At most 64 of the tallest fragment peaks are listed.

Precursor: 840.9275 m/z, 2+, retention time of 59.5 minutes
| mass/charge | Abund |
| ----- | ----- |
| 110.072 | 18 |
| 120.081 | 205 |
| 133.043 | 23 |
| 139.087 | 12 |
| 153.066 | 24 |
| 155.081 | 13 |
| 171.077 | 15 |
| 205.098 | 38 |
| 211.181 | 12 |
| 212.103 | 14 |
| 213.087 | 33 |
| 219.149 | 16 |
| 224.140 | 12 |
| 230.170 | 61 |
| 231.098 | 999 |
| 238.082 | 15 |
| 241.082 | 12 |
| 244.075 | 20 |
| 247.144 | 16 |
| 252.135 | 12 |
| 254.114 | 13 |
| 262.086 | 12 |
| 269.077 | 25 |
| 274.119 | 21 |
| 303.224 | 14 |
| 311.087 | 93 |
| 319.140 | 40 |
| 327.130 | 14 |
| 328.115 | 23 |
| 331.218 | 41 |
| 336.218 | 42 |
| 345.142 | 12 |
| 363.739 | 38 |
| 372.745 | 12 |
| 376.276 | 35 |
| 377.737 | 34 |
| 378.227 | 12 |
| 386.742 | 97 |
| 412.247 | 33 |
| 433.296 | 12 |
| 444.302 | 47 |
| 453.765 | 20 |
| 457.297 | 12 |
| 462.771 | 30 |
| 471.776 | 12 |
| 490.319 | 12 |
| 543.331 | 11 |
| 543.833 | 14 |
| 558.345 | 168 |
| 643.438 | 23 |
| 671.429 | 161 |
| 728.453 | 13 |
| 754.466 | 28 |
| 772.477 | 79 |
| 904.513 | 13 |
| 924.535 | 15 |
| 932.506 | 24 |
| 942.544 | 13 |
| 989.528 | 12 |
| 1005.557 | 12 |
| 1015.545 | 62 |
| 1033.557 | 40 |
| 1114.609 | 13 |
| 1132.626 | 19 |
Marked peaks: 120.081 (imm. F); 133.043 (imm. C(cam)); 205.098 (internal FG); 212.103 (internal NP); 213.087 (y_2-H2O); 219.149 (internal VF-CO); 230.170 (whole tag); 231.098 (y_2); 244.075 (internal TC[Carbamidomethyl]-H2O); 247.144 (internal VF); 262.086 (internal TC[Carbamidomethyl]); 303.224 (a_1); 319.140 (internal FGN); 327.130 (y_3-H2O); 328.115 (y_3-NH3); 331.218 (b_1); 345.142 (y_3); 444.302 (b_2); 558.345 (b_3); 643.438 (a_4); 671.429 (b_4); 754.466 (b_5-H2O); 772.477 (b_5); 904.513 (a_6); 932.506 (b_6); 1005.557 (a_7); 1015.545 (b_7-H2O); 1033.557 (b_7); 1114.609 (b_8-H2O); 1132.626 (b_8)
Peptide: [TMT6plex]-TLNLTC[Carbamidomethyl]TVFGNPD
Match confidence: almost certain, 99%
Elemental formula: C70[13C]4H118N17[15N]O24S; Precursor error: +0.8 ppm; Intensity explained: 75%; Protein's organism: Mus musculus; Cleavage: one end was not made by the enzyme; Residues the ladder does not order: F9-G10, P12-D13

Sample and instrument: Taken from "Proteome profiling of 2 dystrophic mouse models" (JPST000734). Species sampled: Mus musculus. Experimental condition: strain: C57BL/6 background; material: tibialis anterior muscle; health: mixed: healthy and Duchenne muscular dystrophy models; time: 16 weeks of age; multiplexed genotypes: wild type, mdx, mdx52 (3 mice each); fraction: IEF fraction 19. Enzyme used for proteolysis: trypsin. MS2 spectra: HCD, acquired on Q Exactive.